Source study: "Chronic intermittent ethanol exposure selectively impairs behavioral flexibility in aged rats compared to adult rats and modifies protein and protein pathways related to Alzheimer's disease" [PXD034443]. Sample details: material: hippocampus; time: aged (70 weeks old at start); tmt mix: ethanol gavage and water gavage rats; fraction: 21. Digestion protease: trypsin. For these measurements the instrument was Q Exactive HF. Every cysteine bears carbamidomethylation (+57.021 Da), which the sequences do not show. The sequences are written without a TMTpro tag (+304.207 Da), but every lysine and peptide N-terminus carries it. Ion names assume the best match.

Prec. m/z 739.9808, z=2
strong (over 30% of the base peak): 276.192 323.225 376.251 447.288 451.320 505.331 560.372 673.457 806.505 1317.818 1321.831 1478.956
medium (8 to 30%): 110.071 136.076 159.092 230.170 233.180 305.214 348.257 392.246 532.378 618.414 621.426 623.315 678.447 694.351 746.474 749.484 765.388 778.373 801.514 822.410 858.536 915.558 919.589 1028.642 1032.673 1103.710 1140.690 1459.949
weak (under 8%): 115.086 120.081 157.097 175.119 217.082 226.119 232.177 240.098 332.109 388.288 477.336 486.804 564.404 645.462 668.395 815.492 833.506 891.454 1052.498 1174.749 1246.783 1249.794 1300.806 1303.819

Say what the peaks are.
451.320  y_1
564.404  y_2
621.426  y_3
678.447  y_4
749.484  y_5
806.505  y_6
919.589  y_7
1032.673  y_8
1103.710  y_9
376.251  b_1
447.288  b_2
560.372  b_3
673.457  b_4
801.514  b_6
858.536  b_7
915.558  b_8
1028.642  b_9
348.257  a_1
532.378  a_3
645.462  a_4
1478.956  parent
305.214  tag ion

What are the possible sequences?
AALLGAGGLK 0.99

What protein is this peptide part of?
Death-associated protein kinase 3 (Dapk3, O88764), residues 396 to 405.

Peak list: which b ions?
b1, b2, b3, b4, b6, b7, b8 and b9.

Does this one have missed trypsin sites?
No missed sites.

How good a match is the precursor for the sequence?
Error -0.5 ppm vs. calculated m/z 739.9811.